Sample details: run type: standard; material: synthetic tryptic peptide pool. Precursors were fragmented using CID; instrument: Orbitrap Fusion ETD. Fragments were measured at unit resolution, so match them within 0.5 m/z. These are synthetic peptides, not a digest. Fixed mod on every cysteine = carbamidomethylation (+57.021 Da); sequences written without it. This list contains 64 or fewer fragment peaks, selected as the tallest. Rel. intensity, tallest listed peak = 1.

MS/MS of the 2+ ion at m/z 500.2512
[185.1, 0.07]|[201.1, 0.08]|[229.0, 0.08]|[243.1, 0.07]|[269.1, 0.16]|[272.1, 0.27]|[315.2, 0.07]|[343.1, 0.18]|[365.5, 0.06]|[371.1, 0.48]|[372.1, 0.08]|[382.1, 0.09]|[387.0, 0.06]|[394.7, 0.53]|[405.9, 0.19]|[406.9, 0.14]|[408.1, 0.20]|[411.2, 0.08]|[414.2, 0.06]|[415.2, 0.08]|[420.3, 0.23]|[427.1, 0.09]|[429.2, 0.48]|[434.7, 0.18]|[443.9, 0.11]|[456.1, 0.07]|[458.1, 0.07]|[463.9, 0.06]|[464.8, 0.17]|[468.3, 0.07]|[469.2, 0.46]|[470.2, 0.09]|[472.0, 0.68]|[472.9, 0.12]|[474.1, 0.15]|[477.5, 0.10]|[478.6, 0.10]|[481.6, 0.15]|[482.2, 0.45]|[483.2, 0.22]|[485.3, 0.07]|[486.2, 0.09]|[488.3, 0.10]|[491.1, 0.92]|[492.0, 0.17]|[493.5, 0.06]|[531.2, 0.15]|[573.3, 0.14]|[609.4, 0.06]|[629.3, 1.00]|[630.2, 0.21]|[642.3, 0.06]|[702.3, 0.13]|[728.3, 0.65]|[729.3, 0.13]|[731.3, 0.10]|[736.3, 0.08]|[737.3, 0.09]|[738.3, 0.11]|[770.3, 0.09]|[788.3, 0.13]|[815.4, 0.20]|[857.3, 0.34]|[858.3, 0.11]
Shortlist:
1) AAEVCSLHL: almost certain, 99%
Mods: only the fixed ones
Precursor mass error: +2.3 ppm
Bonds covered: 7 of 8
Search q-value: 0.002
Order not shown by the fragments: H8-L9
Fragment annotation: 269.1 y2+, 272.1 b3+, 315.2 y5++, 343.1 a4+, 371.1 b4+, 372.1 b4+ iso1, 382.1 y3+, 429.2 y7++, 464.8 y8++, 469.2 y4+, 470.2 y4+ iso1, 491.1 parent-H2O++, 531.2 b5+, 629.3 y5+, 630.2 y5+ iso1, 728.3 y6+, 729.3 y6+ iso1, 731.3 b7+, 857.3 y7+, 858.3 y7+ iso1